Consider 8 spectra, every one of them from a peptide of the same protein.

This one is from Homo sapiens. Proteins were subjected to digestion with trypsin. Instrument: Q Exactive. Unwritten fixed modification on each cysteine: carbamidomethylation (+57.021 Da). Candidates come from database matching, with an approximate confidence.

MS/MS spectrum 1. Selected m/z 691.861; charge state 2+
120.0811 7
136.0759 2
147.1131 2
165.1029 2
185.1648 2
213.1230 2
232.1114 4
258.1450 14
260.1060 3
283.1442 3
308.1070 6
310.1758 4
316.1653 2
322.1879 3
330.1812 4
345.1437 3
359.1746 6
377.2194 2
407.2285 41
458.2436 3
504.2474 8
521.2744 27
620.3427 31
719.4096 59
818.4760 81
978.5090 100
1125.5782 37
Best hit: SGLFCVVVNPYK
Reliability: 0.99
Competing matches: none
Peak labels:
m/z 120.0811: immonium F
m/z 136.0759: immonium Y
m/z 147.1131: y(1)
m/z 232.1114: int(CV-CO)
m/z 258.1450: b(3)
m/z 260.1060: int(CV)
m/z 308.1070: int(FC)
m/z 310.1758: y(2)
m/z 359.1746: int(CVV)
m/z 407.2285: y(3)
m/z 458.2436: int(CVVV)
m/z 504.2474: y(4)-NH3
m/z 521.2744: y(4)
m/z 620.3427: y(5)
m/z 719.4096: y(6)
m/z 818.4760: y(7)
m/z 978.5090: y(8)
m/z 1125.5782: y(9)

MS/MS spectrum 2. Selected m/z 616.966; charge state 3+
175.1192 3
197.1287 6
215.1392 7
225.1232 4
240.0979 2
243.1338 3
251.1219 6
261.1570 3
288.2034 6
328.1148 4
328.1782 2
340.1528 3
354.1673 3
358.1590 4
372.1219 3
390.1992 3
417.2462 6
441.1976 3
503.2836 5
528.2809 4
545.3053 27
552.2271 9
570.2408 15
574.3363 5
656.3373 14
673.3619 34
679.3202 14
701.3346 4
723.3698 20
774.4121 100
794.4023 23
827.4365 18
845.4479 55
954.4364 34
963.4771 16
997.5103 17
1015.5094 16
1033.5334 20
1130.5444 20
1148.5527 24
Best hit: ELEDTLDSTATQQELR
Reliability: 0.99
Competing matches: none
Peak labels:
m/z 175.1192: y(1)
m/z 215.1392: a(2)
m/z 225.1232: b(2)-H2O
m/z 243.1338: b(2)
m/z 288.2034: y(2)
m/z 328.1782: y(5)-H2O 2+
m/z 340.1528: int(LED-H2O)
m/z 354.1673: b(3)-H2O
m/z 358.1590: int(LED)
m/z 417.2462: y(3)
m/z 528.2809: y(4)-NH3
m/z 545.3053: y(4)
m/z 570.2408: b(5)-H2O
m/z 656.3373: y(5)-NH3
m/z 673.3619: y(5)
m/z 701.3346: b(6)
m/z 774.4121: y(6)
m/z 827.4365: y(7)-H2O
m/z 845.4479: y(7)
m/z 1015.5094: y(9)-H2O
m/z 1033.5334: y(9)
m/z 1130.5444: y(10)-H2O
m/z 1148.5527: y(10)

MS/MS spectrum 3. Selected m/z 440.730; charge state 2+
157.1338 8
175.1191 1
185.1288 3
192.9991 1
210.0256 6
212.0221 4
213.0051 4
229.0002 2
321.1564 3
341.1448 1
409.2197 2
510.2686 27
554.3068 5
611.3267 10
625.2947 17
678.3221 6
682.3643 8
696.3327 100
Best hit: AIADTAYR
Reliability: 0.99
Competing matches: none
Peak labels:
m/z 157.1338: a(2)
m/z 175.1191: y(1)
m/z 185.1288: b(2)
m/z 321.1564: y(2)-NH3
m/z 409.2197: y(3)
m/z 510.2686: y(4)
m/z 625.2947: y(5)
m/z 678.3221: y(6)-H2O
m/z 696.3327: y(6)

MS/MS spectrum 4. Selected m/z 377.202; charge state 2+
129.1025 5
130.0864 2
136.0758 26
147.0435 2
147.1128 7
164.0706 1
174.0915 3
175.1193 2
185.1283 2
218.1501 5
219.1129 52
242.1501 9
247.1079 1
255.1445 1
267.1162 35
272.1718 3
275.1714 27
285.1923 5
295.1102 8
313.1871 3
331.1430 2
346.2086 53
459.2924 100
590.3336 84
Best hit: YMIAGAK
Reliability: 0.99
Competing matches: none
Peak labels:
m/z 129.1025: y(1)-H2O
m/z 130.0864: y(1)-NH3
m/z 136.0758: immonium Y
m/z 147.1128: y(1)
m/z 185.1283: int(IA)
m/z 218.1501: y(2)
m/z 242.1501: int(IAG)
m/z 267.1162: a(2)
m/z 275.1714: y(3)
m/z 295.1102: b(2)
m/z 313.1871: int(IAGA)
m/z 346.2086: y(4)
m/z 459.2924: y(5)
m/z 590.3336: y(6)

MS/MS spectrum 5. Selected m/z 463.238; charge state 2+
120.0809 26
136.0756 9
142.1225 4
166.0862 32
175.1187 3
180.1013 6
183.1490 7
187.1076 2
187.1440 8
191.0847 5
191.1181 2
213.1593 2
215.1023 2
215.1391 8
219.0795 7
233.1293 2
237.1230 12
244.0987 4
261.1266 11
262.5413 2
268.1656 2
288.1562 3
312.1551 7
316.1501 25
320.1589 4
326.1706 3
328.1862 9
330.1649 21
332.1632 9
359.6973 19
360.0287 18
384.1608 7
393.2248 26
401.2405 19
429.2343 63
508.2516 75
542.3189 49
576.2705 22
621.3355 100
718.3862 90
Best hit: ITDVIM(+15.99)AF
Reliability: 0.99
Competing matches: none
Peak labels:
m/z 120.0809: immonium F
m/z 166.0862: y(1)
m/z 187.1440: a(2)
m/z 215.1391: b(2)
m/z 237.1230: y(2)
m/z 312.1551: b(3)-H2O
m/z 316.1501: int(TDV)
m/z 320.1589: y(3)-CH4SO
m/z 328.1862: int(DVI)
m/z 330.1649: b(3)
m/z 332.1632: int(IM(+15.99)A)
m/z 384.1608: y(3)
m/z 401.2405: a(4)
m/z 429.2343: b(4)
m/z 542.3189: b(5)

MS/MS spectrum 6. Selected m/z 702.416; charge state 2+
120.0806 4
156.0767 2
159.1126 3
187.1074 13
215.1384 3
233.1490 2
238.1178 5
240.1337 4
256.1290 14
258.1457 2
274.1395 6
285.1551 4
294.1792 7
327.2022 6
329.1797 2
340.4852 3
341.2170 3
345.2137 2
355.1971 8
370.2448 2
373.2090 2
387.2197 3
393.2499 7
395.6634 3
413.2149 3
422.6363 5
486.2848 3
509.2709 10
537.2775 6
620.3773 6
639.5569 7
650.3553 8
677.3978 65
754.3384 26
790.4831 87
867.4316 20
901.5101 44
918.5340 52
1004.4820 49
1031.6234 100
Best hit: VSSVLQLGNIVFK
Reliability: 0.99
Competing matches: none
Peak labels:
m/z 120.0806: immonium F
m/z 159.1126: a(2)
m/z 187.1074: b(2)
m/z 256.1290: b(3)-H2O
m/z 274.1395: b(3)
m/z 285.1551: int(LGN)
m/z 294.1792: y(2)
m/z 327.2022: int(NIV)
m/z 341.2170: int(VLQ)
m/z 345.2137: a(4)
m/z 355.1971: b(4)-H2O
m/z 373.2090: b(4)
m/z 393.2499: y(3)
m/z 413.2149: int(QLGN)
m/z 486.2848: b(5)
m/z 620.3773: y(5)
m/z 677.3978: y(6)
m/z 790.4831: y(7)
m/z 901.5101: y(8)-NH3
m/z 918.5340: y(8)
m/z 1031.6234: y(9)

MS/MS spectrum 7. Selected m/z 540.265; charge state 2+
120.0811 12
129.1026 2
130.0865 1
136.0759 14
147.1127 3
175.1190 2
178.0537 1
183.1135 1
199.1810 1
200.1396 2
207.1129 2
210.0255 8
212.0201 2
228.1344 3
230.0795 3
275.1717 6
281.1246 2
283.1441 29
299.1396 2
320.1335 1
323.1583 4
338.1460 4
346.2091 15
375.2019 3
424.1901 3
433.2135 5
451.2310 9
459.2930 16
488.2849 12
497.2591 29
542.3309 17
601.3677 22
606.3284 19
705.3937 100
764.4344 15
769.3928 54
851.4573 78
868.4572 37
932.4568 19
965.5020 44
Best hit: FYYM(+15.99)IAGAK
Reliability: 0.99
Competing matches: none
Peak labels:
m/z 120.0811: immonium F
m/z 129.1026: y(1)-H2O
m/z 130.0865: y(1)-NH3
m/z 136.0759: immonium Y
m/z 147.1127: y(1)
m/z 200.1396: y(2)-H2O
m/z 275.1717: y(3)
m/z 283.1441: a(2)
m/z 346.2091: y(4)
m/z 424.1901: int(YM(+15.99)I)
m/z 459.2930: y(5)
m/z 542.3309: y(6)-CH4SO
m/z 606.3284: y(6)
m/z 705.3937: y(7)-CH4SO
m/z 769.3928: y(7)
m/z 868.4572: y(8)-CH4SO
m/z 932.4568: y(8)

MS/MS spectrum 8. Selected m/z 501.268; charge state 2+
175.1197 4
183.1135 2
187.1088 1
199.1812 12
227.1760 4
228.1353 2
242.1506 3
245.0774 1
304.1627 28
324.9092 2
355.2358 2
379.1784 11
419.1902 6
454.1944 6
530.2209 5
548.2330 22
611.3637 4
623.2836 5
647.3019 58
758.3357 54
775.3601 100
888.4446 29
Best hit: LLQVEDER
Reliability: 0.99
Competing matches: none
Peak labels:
m/z 175.1197: y(1)
m/z 199.1812: a(2)
m/z 227.1760: b(2)
m/z 228.1353: int(QV)
m/z 242.1506: int(LQ)
m/z 245.0774: int(ED)
m/z 304.1627: y(2)
m/z 355.2358: b(3)
m/z 379.1784: y(6)-H2O 2+
m/z 419.1902: y(3)
m/z 530.2209: y(4)-H2O
m/z 548.2330: y(4)
m/z 647.3019: y(5)
m/z 758.3357: y(6)-NH3
m/z 775.3601: y(6)
m/z 888.4446: y(7)

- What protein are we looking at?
  Myosin-11 (MYH11, P35749).